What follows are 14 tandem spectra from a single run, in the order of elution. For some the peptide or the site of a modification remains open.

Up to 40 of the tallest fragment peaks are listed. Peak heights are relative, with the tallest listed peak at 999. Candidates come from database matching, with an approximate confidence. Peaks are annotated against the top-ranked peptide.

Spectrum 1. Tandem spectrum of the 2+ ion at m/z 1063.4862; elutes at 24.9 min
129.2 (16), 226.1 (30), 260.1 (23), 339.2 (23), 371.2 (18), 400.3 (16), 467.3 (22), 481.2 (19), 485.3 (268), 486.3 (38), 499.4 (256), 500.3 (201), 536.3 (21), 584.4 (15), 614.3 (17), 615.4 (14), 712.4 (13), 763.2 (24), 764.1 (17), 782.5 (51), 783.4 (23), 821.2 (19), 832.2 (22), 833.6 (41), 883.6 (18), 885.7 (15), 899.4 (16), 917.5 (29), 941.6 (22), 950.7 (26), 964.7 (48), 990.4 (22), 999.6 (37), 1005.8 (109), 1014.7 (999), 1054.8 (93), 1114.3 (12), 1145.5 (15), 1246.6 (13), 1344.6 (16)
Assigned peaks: y2 at 260.1, y4-H2O at 467.3, y4 at 485.3, y4 M+1 at 486.3, y5 at 584.4, y7 at 782.5, y7 M+1 at 783.4, b7 at 832.2, y8 at 883.6, b17-H3PO4^2+ at 941.6, y17-H3PO4^2+ at 950.7, prec-H3PO4^2+ at 1014.7, prec-H2O^2+ at 1054.8, b10-H3PO4 at 1145.5, b11-H3PO4 at 1246.6, b11 at 1344.6
Candidate sequences: {"KRDSESES[+79.9663]DETPTVPQLK": "possible", "KRDS[+79.9663]ESESDETPTVPQLK": "unlikely", "KRDSES[+79.9663]ESDETPTVPQLK": "unlikely"}
These differ only in where the modification sits.

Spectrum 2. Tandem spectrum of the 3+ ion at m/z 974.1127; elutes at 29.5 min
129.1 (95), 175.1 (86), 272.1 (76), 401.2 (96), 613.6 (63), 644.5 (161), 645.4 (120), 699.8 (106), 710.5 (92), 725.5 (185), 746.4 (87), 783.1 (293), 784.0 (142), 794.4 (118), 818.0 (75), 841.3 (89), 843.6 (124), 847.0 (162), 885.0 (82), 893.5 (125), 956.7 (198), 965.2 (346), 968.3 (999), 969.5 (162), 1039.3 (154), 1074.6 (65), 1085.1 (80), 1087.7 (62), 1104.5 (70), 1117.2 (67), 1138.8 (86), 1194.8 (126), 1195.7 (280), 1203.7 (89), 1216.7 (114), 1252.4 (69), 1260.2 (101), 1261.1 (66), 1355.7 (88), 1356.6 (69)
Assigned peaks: a1 at 129.1, y1 at 175.1, b3 at 401.2, b12^2+ or b19^3+ at 725.5, y6 at 746.4, b13^2+ at 783.1, y7 at 843.6, b18^2+ at 1039.3, b19^2+ at 1087.7, y21^2+ at 1216.7, y22^2+ at 1260.2, y12 at 1355.7, y12 M+1 at 1356.6
Candidate sequences: {"REDSMEDRGEEDDSLAIKPPQQMSR via the M+1 peak": "probable"}
Modified residues: none | Elemental formula: C116H191N37O47S2 | Residues whose order the peaks leave open: R1-D3, M5-D13, S14-K18, P20-S24

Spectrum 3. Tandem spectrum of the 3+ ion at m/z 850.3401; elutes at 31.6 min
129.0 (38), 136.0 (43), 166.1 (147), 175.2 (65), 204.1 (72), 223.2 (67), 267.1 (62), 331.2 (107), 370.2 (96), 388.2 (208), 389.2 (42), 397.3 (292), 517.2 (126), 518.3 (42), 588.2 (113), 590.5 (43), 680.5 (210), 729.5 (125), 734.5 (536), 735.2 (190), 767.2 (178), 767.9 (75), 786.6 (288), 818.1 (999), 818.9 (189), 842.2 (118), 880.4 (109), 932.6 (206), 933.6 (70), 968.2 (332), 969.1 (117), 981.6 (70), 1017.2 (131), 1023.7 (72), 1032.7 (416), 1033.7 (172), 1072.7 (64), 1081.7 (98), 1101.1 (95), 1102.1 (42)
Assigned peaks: immonium Y at 136.0, y2^2+ at 166.1, y1 at 175.2, a2 at 223.2, y2 at 331.2, b3-H2O at 370.2, b3 at 388.2, b3 M+1 at 389.2, y6^2+ at 397.3, b4 at 517.2, b4 M+1 at 518.3, b5 at 588.2, y12-H3PO4^2+ at 680.5, y12^2+ at 729.5, y19-H3PO4^3+ at 734.5, y19^3+ at 767.2, prec-H3PO4^3+ at 818.1, b7 at 880.4, y16-H3PO4^2+ at 932.6, y17-H3PO4^2+ at 968.2, y16^2+ at 981.6, y17^2+ at 1017.2, y18-H3PO4^2+ at 1032.7, y18^2+ at 1081.7, b19-H2O^2+ or y19-H3PO4^2+ at 1101.1
Candidate sequences: {"SYHEAYEPDYGGGYS[+79.9663]PSYDRR": "probable", "SYHEAYEPDYGGGYSPS[+79.9663]YDRR": "unlikely"}
These differ only in where the modification sits.
Modified residues: phosphorylation on S15 | Elemental formula: C109H146N29O41P | Residues whose order the peaks leave open: S1-Y2, Y6-E7, P8-D9, Y10-S15, P16-D19

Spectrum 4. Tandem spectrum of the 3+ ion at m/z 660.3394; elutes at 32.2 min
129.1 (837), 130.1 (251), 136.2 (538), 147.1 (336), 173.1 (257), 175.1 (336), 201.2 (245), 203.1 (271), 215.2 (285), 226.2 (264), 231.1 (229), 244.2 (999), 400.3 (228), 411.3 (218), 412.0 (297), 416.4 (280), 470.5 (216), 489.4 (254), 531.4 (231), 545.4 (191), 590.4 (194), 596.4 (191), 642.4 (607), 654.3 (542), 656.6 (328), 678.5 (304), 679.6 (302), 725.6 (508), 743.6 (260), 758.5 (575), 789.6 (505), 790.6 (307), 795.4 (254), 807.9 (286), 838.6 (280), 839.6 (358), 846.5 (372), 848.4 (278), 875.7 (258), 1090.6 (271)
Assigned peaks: y1-H2O at 129.1, y1 at 147.1, b2 at 173.1, b4 at 400.3, y3 at 416.4, y4 at 531.4, y10^2+ at 545.4, y14^2+ at 725.6, y6 at 743.6, y16^2+ at 789.6, y7 at 846.5
Candidate sequences: {"GDKVGASASDGSVCVLDLRK via the M+2 peak": "probable"}
Modified residues: none | Elemental formula: C81H141N25O30S | Residues whose order the peaks leave open: G1-D2, K3-V4, G5-A6, S7-D10, G11-V13, V15-L16, L18-R19

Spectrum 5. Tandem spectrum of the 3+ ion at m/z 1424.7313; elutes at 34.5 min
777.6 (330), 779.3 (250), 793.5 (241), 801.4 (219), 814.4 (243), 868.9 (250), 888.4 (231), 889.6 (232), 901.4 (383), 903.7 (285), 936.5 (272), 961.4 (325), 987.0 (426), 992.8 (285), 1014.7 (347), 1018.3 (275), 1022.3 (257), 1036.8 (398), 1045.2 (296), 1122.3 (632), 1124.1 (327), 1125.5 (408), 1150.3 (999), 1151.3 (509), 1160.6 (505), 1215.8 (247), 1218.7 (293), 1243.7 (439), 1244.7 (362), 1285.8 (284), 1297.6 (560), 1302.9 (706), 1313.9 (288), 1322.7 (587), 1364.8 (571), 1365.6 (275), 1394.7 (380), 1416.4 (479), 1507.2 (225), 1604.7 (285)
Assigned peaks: b16^2+ at 888.4, y9 at 903.7, y22^2+ at 1150.3, b10 at 1160.6, y27^2+ at 1394.7, y29^2+ at 1507.2
Candidate sequences: {"VHEPPREDTVPPKPVPPVPPPTQHLQPEGDVSQQSGGSPR via the M+2 peak": "possible"}

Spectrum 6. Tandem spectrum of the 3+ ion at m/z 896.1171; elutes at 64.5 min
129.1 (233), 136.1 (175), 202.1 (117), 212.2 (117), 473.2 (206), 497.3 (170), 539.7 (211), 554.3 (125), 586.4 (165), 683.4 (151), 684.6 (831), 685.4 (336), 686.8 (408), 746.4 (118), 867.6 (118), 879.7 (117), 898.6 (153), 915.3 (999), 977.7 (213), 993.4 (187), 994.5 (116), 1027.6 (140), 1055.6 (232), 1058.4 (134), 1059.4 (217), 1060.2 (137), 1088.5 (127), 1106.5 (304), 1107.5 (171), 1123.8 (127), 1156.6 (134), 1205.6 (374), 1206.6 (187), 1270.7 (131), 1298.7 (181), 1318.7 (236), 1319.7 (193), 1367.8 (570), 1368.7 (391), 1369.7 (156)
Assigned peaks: y1-H2O at 129.1, immonium Y at 136.1, b2 at 202.1, y3 at 473.2, b8^2+ at 497.3, y4 at 586.4, y11^2+ at 684.6, y5 at 685.4, y7 at 898.6, b8 at 993.4, b8 M+1 at 994.5, y8 at 1027.6, b9-H2O at 1088.5, b9 at 1106.5, b9 M+1 at 1107.5, y9 at 1156.6, b10 at 1205.6, b10 M+1 at 1206.6, y10 at 1270.7, b11 at 1318.7, b11 M+1 at 1319.7, y11 at 1367.8, y11 M+1 at 1368.7
Candidate sequences: {"NSEEQYNKIVIPNEENVVIYYK via the M+1 peak": "likely", "NSEEQ[+0.9840]YNKIVIPNEENVVIYYK": "unlikely", "NSEEQYNKIVIPN[+0.9840]EENVVIYYK": "unlikely"}

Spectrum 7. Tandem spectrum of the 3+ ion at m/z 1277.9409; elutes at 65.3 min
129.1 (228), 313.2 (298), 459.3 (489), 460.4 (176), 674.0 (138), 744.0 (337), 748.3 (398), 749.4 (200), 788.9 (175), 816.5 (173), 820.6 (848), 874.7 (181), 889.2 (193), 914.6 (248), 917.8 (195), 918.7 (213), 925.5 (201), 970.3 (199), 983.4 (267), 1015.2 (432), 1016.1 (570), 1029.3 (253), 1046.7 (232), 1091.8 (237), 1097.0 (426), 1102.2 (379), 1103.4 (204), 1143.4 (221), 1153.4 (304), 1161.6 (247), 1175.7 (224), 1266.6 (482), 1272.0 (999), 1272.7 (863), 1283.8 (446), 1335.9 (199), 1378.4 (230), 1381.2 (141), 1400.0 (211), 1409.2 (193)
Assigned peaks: no assignments
Candidate sequences: no reliable match

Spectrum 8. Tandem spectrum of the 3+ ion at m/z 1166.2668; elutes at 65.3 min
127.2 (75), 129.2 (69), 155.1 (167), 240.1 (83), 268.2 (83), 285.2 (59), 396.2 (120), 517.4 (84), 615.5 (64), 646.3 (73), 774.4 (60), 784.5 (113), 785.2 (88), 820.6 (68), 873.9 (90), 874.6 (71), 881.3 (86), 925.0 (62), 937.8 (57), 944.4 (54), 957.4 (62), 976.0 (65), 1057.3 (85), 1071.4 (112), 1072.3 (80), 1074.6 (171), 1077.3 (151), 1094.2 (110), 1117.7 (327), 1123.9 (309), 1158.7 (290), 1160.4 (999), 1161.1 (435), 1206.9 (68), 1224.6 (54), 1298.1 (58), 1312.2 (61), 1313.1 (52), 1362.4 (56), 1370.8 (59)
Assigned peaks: a2 at 127.2, y1-H2O at 129.2, b2 at 155.1, a3 at 240.1, b3 at 268.2, b4 at 396.2, y4 at 517.4, y5 at 646.3, y6 at 774.4, y22^3+ at 925.0, y23^3+ at 957.4, b28^3+ at 1074.6, b29^3+ at 1117.7, prec-H2O^3+ at 1160.4, y19-H2O^2+ at 1206.9, b23^2+ at 1312.2
Candidate sequences: {"GPIQSSGPTIQDYLNRPRPTWEEVKEQLEK via the M+1 peak": "unlikely", "GPIQSSGPTIQDYLN[+0.9840]RPRPTWEEVKEQLEK": "unlikely", "GPIQSSGPTIQDYLNRPR[+0.9840]PTWEEVKEQLEK": "unlikely", "GPIQSSGPTIQDYLNR[+0.9840]PRPTWEEVKEQLEK": "unlikely"}

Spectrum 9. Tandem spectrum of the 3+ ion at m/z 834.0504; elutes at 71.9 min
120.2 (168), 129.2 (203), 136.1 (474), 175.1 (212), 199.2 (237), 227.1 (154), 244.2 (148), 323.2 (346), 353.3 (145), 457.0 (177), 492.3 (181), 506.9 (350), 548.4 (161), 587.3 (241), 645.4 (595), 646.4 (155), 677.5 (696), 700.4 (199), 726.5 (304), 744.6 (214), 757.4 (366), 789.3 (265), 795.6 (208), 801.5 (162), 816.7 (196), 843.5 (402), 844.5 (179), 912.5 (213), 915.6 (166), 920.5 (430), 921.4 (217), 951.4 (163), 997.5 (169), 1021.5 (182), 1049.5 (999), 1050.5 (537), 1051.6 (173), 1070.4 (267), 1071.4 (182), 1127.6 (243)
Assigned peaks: a1 at 129.2, immonium Y at 136.1, y1 at 175.1, b2-NH3 at 227.1, b2 at 244.2, y5^2+ at 323.2, y8-H3PO4^2+ at 457.0, y9-H3PO4^2+ at 492.3, y4 at 548.4, b5 at 587.3, y5 at 645.4, y5 M+1 at 646.4, y13-H3PO4^2+ or y12^2+ at 677.5, b6 at 700.4, y13^2+ at 726.5, b7 at 757.4, prec-H3PO4^3+ at 801.5, y7 at 843.5, y7 M+1 at 844.5, y8-H3PO4 at 912.5, b8 at 920.5, b8 M+1 at 921.4, a9 at 1021.5, b9 at 1049.5, b9 M+1 at 1050.5, y11-H3PO4 at 1127.6
Candidate sequences: {"RSDLDLGYEPEGSAS[+79.9663]PTPPYLR": "probable"}
Modified residues: phosphorylation on S15 | Elemental formula: C106H163N28O40P | Residues whose order the peaks leave open: R1-S2, D3-D5, P10-S15, P16-T17, P19-L21

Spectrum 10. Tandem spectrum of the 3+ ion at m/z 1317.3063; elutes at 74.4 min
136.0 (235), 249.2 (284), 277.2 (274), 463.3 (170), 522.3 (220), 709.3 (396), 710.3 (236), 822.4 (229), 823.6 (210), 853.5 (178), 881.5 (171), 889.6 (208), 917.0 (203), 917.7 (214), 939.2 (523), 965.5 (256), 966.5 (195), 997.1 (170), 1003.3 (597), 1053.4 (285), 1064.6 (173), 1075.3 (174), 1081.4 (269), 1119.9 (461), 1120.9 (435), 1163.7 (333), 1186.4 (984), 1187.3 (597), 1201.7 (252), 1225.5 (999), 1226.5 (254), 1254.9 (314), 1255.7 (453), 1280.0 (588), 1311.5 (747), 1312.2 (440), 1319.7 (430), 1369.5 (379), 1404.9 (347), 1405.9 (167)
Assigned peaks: immonium Y at 136.0, a2 at 249.2, b2 at 277.2, b4 at 463.3, y4 at 522.3, b6 at 709.3, b6 M+1 at 710.3, b7 at 822.4, y16^2+ at 917.0, y8 at 965.5, y8 M+1 at 966.5, y18^2+ at 1003.3, y9 at 1064.6, y22^2+ at 1186.4, y10 at 1201.7, y23^2+ at 1254.9, y25^2+ at 1369.5, y26^2+ at 1404.9
Candidate sequences: {"IYGEMDIMSTATQHPAVVGDSVSETQHVLSKDDFLK via the M+1 peak": "probable"}
Modified residues: none | Elemental formula: C171H270N44O59S2 | Residues whose order the peaks leave open: I1-Y2, G3-E4, M5-D6, M8-T10, T12-Q13, P15-V18, G19-D20, S21-Q26, L29-D32, D33-K36

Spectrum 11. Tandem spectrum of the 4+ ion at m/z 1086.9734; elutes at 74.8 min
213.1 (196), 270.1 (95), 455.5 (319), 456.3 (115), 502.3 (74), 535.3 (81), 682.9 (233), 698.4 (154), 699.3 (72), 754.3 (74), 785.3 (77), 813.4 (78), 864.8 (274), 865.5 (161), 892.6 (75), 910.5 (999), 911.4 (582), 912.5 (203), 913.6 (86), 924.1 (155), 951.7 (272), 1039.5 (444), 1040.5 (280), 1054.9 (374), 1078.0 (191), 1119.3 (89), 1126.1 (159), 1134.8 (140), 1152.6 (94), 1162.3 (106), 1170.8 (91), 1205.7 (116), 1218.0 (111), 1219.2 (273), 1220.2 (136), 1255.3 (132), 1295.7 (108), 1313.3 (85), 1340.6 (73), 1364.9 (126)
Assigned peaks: y5 at 535.3, y12^2+ at 682.9, y6 at 698.4, y6 M+1 at 699.3, y7 at 813.4, y8 at 910.5, y8 M+1 at 911.4, b25-H3PO4^3+ at 924.1, y9 at 1039.5, y9 M+1 at 1040.5, b19-H3PO4^2+ at 1078.0, b9 or y31^3+ at 1119.3, b20-H3PO4^2+ at 1134.8, y10 at 1152.6, b22-H3PO4^2+ at 1205.7, y23^2+ or b21^2+ at 1219.2, y12 at 1364.9
Candidate sequences: {"S[+79.9663]LPEHFQAEPYGLEDDTRSLAADDEGGPDLEPDYSTATR": "likely"}

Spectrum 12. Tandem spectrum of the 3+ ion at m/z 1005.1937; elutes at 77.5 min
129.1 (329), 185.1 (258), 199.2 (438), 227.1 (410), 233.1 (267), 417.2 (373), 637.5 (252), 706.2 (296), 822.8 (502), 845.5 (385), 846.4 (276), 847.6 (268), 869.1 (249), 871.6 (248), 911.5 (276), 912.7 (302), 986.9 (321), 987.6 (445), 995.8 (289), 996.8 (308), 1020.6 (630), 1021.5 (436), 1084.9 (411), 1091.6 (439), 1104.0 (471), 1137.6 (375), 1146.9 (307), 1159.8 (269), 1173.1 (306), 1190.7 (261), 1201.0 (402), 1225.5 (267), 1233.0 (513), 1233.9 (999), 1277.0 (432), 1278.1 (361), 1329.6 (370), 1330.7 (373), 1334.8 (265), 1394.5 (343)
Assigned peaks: y1-H2O at 129.1, a2 at 199.2, b2 at 227.1, y24^3+ at 822.8, b8 at 845.5, b20^2+ at 996.8, y9 at 1020.6, y9 M+1 at 1021.5, y21^2+ at 1084.9, y10 at 1091.6, y11 at 1190.7, y24^2+ at 1233.0, y25^2+ at 1277.0, y13-H2O at 1330.7
Candidate sequences: {"LISFSPTVNTSVSIM[+15.9949]ASAVAPTYAGDLRK via the M+1 peak": "possible", "LISFSPTVN[+0.9840]TSVSIM[+15.9949]ASAVAPTYAGDLRK": "unlikely"}
The extra dalton could be deamidation or an isotope peak.

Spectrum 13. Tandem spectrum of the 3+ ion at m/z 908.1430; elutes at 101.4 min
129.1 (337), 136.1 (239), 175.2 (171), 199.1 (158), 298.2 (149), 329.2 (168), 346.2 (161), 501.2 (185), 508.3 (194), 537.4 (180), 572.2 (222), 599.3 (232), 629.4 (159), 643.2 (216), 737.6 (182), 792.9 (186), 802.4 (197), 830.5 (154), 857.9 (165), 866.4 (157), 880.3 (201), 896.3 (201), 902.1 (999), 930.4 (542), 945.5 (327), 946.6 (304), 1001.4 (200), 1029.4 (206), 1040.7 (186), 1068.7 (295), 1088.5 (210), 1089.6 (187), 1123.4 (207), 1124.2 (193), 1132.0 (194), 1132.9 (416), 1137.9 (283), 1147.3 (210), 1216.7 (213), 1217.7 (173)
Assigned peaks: immonium Y at 136.1, y1 at 175.2, b2-H2O at 199.1, b3 at 346.2, y9^2+ at 537.4, y13^2+ at 737.6, y14^2+ at 802.4, y7 at 830.5, y15^2+ at 866.4, prec-H2O^3+ at 902.1, y16^2+ at 930.4, y8 at 945.5, y18^2+ at 1068.7, b19^2+ at 1132.0, y19^2+ at 1132.9
Candidate sequences: {"ESEIQYLKQ[+0.9840]EISSLKDELQTALR": "likely"}

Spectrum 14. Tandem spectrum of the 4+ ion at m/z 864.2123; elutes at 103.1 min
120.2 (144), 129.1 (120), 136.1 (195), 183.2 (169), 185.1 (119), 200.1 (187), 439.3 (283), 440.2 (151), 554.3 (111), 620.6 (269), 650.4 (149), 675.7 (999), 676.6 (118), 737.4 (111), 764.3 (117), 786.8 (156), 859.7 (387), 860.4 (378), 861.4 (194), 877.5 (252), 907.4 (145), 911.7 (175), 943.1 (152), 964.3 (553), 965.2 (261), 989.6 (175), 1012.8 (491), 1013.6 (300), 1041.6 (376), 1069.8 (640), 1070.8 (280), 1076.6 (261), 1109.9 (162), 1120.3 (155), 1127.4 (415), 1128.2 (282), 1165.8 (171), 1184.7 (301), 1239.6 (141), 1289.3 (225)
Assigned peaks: no assignments
Candidate sequences: unassigned

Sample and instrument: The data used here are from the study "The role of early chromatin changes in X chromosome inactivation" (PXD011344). Derived from Mus musculus. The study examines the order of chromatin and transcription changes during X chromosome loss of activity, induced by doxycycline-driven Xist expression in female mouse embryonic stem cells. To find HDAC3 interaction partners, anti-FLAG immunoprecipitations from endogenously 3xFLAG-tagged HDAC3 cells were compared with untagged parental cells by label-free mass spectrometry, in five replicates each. The sample: strain: TX1072 female embryonic stem cell line or derived clone; material: embryonic stem cell nuclear extract; extract: anti-FLAG immunoprecipitation, on-bead digest. The protease here was trypsin. Fragment spectra were generated by HCD and measured on Orbitrap Fusion. MS2 resolution: low (0.5 m/z tolerance).